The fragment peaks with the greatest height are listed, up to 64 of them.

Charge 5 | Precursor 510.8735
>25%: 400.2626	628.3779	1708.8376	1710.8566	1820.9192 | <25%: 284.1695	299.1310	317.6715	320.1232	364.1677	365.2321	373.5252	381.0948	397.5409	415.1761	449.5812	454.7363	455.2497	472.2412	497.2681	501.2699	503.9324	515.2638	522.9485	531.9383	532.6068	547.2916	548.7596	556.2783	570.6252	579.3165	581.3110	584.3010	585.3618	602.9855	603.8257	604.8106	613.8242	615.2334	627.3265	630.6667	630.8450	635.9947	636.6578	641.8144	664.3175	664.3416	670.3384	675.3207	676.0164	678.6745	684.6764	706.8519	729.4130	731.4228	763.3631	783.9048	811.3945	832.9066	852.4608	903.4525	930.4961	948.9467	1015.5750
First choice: no reliable match

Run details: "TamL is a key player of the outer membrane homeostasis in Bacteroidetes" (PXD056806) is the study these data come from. The sample material stems from Flavobacterium johnsoniae. The sample: medium: CYE medium. The protease used was trypsin. These spectra were measured on timsTOF Pro.